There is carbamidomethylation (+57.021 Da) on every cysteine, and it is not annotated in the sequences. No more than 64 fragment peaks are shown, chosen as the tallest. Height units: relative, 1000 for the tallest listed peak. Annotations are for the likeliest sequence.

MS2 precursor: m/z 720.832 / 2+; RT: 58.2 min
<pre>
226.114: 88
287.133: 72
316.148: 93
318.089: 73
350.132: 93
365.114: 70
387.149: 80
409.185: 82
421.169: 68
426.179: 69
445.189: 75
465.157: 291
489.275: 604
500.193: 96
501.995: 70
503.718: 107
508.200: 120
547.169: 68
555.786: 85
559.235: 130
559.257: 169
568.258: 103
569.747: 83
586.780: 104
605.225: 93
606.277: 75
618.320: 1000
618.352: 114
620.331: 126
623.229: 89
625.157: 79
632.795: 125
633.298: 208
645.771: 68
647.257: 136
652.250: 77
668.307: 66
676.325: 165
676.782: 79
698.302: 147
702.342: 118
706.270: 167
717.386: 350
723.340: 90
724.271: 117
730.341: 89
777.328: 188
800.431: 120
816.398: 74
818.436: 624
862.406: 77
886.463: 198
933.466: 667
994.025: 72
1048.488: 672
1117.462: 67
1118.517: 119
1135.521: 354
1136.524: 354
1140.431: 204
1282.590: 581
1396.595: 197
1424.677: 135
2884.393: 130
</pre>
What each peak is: y5 489.275, y6 618.320, y7 717.386, y8 818.436, y9 933.466, y10 1048.488, y11 1135.521, y11^2 568.258, y12 1282.590, b5 508.200, b6 623.229, b7 724.271, y8-18 800.431, y11-18^2 559.257, y12-18^2 632.795, y13-18^2 668.307, b6-18 605.225, b7-18 706.270, int. DTV 316.148, int. FSD 350.132, int. AFSD 421.169, int. DTVE 445.189, int. FSDD 465.157, y11 13C 1136.524
Proposed sequence: SAFSDDTVESAVGR (prob. 99%)
Molecular formula: C59H93N17O25; Theoretical neutral mass: 1439.6529 Da; Intensity explained: 62%; Bonds covered: 8 of 13; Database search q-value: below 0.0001; Protein match: Uncharacterized protein C11E3.14 (SPAC11E3.14, O13693); Neutral mass: 1439.649 Da

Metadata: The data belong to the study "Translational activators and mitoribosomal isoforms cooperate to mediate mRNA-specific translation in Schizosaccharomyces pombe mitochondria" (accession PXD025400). The specimen is from Schizosaccharomyces pombe 927. Recorded for this sample: material: mitochondria; extract: anti-cMyc immunoprecipitate. Digest: trypsin. Source instrument: timsTOF Pro.